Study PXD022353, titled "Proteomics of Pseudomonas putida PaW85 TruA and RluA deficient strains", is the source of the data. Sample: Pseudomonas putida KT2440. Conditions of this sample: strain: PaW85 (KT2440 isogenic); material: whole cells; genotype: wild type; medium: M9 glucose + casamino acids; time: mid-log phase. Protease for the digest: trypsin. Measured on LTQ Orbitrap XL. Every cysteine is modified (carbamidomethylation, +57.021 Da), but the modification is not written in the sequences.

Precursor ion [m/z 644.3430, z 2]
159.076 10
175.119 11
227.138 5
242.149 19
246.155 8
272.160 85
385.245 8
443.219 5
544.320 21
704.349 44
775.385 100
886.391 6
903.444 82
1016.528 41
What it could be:
  TGILQACGQLAR, probability 99%
Modified residues: only the fixed ones; Chemical formula: C53H94N18O17S; Theoretical neutral mass: 1286.6765 Da; Share of listed intensity explained: 96%; Source protein: Heptose kinase WapQ (PP_0346, Q88QY8); Position in protein: 140-151; Stretches of unproven order: T1-G2, G8-L10
Assigned peaks: b2 at 159.08; y1 at 175.12; internal-LQ at 242.15; y2 at 246.16; b3 at 272.16; b4 at 385.25; y5 at 544.32; y6 at 704.35; y7 at 775.39; y8 at 903.44; y9 at 1016.53